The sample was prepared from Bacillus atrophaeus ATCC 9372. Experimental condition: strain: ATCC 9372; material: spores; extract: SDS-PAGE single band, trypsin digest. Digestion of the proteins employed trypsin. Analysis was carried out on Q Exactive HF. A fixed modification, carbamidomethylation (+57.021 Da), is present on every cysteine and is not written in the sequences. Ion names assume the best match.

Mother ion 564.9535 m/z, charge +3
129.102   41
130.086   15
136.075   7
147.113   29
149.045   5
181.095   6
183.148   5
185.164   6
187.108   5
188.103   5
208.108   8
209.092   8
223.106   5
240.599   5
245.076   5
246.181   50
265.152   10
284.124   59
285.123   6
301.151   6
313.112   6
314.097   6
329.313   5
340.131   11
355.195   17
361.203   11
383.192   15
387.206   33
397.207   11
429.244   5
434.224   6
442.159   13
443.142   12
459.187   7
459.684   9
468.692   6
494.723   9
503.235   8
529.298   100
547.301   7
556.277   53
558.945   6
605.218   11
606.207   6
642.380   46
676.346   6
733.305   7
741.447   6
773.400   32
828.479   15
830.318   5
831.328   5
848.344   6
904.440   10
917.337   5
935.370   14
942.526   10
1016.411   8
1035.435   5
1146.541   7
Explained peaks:
529.298	y5
284.124	PAD internal
246.181	y2
642.380	y6
129.102	y1-H2O
147.113	y1
383.192	PADV internal
828.479	y8
130.086	y1-NH3
935.370	b8-NH3
442.159	b4-H2O
443.142	b4-NH3
397.207	LPAD internal
361.203	y3
605.218	b5-H2O
942.526	y9
265.152	y5^2+
136.075	immonium Y
1146.541	b10-H2O
733.305	b6-H2O
848.344	b7-NH3
314.097	b3-NH3
741.447	y7
313.112	b3-H2O
558.945	precursor-H2O^3+
301.151	NSV internal
606.207	b5-NH3
429.244	KNSV internal
188.103	a2
245.076	DE internal
187.108	SV internal
Candidate: QSDEYKNSVLPADVK (confident, 99%)
Molecular formula: C73H117N19O27; Precursor mass error: +1.2 ppm; From protein: Transketolase (BATR1942_06975, A0ABM5LWU4); Species: Bacillus atrophaeus; Stretches of unproven order: Q1-K6, P11-A12
Further peaks fit a co-eluting peptide: QPMPELTGEK [z=2] - y4 434.224, y6 676.346, y7 773.400, y8 904.440